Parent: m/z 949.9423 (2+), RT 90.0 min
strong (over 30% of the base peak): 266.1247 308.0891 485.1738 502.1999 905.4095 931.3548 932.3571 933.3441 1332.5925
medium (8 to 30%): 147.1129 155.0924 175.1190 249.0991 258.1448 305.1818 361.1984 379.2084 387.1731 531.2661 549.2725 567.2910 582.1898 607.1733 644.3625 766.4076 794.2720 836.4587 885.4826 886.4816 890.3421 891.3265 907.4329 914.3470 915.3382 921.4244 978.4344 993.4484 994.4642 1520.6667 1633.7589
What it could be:
1. HQLSTPQEGPTSSEDSAK	90%
Modified residues: none
Chemical formula: C77H123N23O33
Explained intensity: 28%
Bonds covered: 6 of 17
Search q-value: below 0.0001
Protein match: Si:ch211-244c8.4 (si:ch211-244c8.4, A0A0R4IT13)
Stretches of unproven order: H1-Q2, S4-T5, P6-E8, G9-D15, S16-A17
Fragment annotation: 1332.5925 [y13] | 266.1247 [b2] | 978.4344 [y10] | 1633.7589 [y16] | 249.0991 [b2-NH3] | 361.1984 [b3-H2O] | 379.2084 [b3] | 1520.6667 [y15] | 549.2725 [b5-H2O] | 567.2910 [b5] | 147.1129 [y1] | 305.1818 [y3]

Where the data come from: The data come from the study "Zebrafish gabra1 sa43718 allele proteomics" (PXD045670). Sample: Danio rerio. Conditions of this sample: material: whole brain homogenate. Protein digestion was performed with trypsin. Spectrometer: Q Exactive.